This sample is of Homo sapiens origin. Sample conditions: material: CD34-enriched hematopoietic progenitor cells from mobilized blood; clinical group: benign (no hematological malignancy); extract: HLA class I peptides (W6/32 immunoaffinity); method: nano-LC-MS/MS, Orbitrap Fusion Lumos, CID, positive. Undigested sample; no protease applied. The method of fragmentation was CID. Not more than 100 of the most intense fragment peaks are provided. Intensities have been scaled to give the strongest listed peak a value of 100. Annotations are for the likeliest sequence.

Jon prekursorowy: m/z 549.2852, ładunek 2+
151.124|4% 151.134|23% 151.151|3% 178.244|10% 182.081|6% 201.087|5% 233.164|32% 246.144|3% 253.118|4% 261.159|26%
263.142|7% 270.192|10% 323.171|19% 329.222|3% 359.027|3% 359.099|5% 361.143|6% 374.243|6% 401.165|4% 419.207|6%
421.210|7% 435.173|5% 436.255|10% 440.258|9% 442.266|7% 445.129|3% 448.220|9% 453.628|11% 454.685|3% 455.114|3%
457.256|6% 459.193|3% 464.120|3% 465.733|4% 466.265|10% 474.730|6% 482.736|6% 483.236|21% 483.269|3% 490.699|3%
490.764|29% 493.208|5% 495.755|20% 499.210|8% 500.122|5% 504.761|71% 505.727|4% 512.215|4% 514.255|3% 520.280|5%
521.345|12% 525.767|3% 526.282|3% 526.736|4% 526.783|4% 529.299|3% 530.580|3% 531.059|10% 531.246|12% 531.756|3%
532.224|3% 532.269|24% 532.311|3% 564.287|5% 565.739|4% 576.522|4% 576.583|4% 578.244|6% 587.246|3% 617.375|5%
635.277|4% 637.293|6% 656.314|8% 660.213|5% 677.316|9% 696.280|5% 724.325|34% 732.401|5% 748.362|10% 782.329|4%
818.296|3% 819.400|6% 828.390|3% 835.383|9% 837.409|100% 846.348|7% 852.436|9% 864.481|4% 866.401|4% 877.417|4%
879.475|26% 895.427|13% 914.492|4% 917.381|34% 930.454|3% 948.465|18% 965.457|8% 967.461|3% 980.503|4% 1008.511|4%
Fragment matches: y5 at 637.293, y6 +S at 724.325, y7 +L at 837.409, y7++ at 419.207, b2 +FL at 261.159, b3 +L at 374.243, b5 +SR at 617.375, b6 +D at 732.401, b7 +F at 879.475, b8 +E at 1008.511, b8++ at 504.761, y2-H2O at 201.087, y7-H2O at 819.400, b8-H2O++ at 495.755, a2 at 233.164
Top candidate: FLLSRDFEA
How sure: 99%
Not ruled out: n/a
Molecular formula: C51H76N12O15
Theoretical neutral mass: 1096.5553 Da
Precursor error: +0.5 ppm
Cleavages seen: 7 of 8
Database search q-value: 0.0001
Source protein: C-type lectin domain family 11 member A (CLEC11A, Q9Y240)
Protein positions: 188-196
Taxon: Homo sapiens
Measured neutral mass: 1096.556 Da
Order not fixed by the main ion series: F1-L2